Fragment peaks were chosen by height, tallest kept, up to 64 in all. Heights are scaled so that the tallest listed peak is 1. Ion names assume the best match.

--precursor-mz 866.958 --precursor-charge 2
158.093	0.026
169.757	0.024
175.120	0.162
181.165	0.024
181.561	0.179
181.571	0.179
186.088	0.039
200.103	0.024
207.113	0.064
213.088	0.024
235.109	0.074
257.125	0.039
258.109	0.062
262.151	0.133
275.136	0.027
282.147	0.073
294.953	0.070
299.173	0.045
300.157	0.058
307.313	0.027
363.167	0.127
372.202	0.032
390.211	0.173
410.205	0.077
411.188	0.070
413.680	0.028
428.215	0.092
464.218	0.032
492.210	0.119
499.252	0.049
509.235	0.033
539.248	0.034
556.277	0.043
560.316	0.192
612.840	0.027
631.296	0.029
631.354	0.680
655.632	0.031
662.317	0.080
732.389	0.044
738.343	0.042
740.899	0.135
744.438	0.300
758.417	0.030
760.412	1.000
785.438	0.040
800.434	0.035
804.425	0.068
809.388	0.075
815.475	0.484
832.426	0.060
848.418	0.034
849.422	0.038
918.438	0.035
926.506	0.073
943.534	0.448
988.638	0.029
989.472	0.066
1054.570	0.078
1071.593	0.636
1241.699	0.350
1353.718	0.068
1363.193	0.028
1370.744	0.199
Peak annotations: 175.120 -> y1; 262.151 -> y2; 390.211 -> y3; 560.316 -> y4; 631.354 -> y5; 744.438 -> y6; 815.475 -> y7; 943.534 -> y8; 1071.593 -> y9; 1241.699 -> y10; 1370.744 -> y11; 235.109 -> b2; 363.167 -> b3; 492.210 -> b4; 662.317 -> b5; 918.438 -> b7; 989.472 -> b8; 158.093 -> y1-NH3; 372.202 -> y3-H2O; 926.506 -> y8-NH3; 1054.570 -> y9-NH3; 612.840 -> y10-NH3++; 1353.718 -> y11-NH3; 740.899 -> y12-H2O++; 207.113 -> a2; 464.218 -> a4; 200.103 -> int AQ; 257.125 -> int QQ; 258.109 -> int QE; 282.147 -> int EK(ac)-H2O; 299.173 -> int K(ac)Q; 300.157 -> int EK(ac); 410.205 -> int QEK(ac)-H2O; 428.215 -> int QEK(ac); 499.252 -> int AQEK(ac); 556.277 -> int QEK(ac)Q
Call: YAQEK(ac)QQAIAK(ac)QSR (0.90)
Formula: C74H121N23O25 | Matched intensity: 70% | Bonds covered: 12 of 13 | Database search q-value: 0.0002 | Protein: Vacuolar protein sorting-associated protein IST1 (IST1, P53843) | Residues: 25-38 | Neutral mass: 1731.901 Da | Order not shown by the fragments: Y1-A2

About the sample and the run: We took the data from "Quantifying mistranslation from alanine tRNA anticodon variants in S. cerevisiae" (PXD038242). This sample is of Saccharomyces cerevisiae origin. Experimental condition: material: cells; medium: medium lacking leucine and uracil. The sample was digested using trypsin. The peptide ions were fragmented by HCD; the mass spectrometer was Orbitrap Eclipse.